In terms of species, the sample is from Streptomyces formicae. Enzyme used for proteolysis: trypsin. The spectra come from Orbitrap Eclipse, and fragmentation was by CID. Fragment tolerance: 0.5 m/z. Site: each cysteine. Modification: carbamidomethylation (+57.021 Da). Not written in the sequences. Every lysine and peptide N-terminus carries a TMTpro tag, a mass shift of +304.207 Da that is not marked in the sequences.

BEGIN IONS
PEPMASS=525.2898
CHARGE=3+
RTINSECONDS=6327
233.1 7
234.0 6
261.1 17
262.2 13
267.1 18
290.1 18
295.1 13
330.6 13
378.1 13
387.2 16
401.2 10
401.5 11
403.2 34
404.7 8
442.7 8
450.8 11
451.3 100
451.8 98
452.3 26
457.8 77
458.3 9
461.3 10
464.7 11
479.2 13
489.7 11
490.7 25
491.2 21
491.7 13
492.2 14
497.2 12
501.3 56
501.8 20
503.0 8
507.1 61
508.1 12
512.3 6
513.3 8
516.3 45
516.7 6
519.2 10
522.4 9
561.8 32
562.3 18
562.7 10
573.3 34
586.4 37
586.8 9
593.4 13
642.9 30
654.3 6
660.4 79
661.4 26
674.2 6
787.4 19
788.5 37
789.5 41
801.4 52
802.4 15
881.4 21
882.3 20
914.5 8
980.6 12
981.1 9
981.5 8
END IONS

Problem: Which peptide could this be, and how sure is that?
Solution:
  FSDFISGLLDR (very high, 99%)

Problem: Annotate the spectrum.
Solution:
| m/z | ion |
|---|---|
| 290.1 | y2 |
| 403.2 | y3 |
| 516.3 | y4 |
| 573.3 | y5 |
| 660.4 | y6 |
| 330.6 | y6^2 |
| 387.2 | y7^2 |
| 561.8 | y10^2 |
| 654.3 | b3 |
| 801.4 | b4 |
| 914.5 | b5 |
| 457.8 | b5^2 |
| 501.3 | b6^2 |
| 586.4 | b8^2 |
| 642.9 | b9^2 |
| 519.2 | p-H2O^3 |
| 661.4 | y6 iso1 |
| 802.4 | b4 iso1 |